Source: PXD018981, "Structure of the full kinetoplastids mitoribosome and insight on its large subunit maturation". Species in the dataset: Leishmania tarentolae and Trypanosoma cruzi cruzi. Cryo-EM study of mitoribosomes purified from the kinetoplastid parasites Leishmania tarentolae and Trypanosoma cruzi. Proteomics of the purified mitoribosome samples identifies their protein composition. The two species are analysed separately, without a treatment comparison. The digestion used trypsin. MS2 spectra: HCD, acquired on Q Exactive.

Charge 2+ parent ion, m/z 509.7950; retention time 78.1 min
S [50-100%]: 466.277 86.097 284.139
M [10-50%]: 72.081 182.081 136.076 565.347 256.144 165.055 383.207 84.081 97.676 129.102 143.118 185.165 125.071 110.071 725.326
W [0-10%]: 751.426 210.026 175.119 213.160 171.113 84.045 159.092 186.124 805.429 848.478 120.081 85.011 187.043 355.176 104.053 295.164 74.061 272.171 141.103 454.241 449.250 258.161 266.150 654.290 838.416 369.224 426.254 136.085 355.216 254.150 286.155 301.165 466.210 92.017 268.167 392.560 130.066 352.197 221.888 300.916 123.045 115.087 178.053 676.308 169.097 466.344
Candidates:
1. VAPWVPPPR [high]
Mods: none; Chemical formula: C50H75N13O10; Share of listed intensity explained: 35%; Bond coverage: 7 of 8; Neutral mass: 1017.575 Da
Fragment assignments: {"imm. V": 72.081, "a2": 143.118, "imm. W": 159.092, "b2": 171.113, "y1": 175.119, "b3": 268.167, "y2": 272.171, "y3-NH3": 352.197, "internal APW": 355.176, "y3": 369.224, "internal PWV": 383.207, "a4": 426.254, "y4-NH3": 449.250, "b4": 454.241, "y4": 466.277, "y5": 565.347, "y6": 751.426, "y7": 848.478}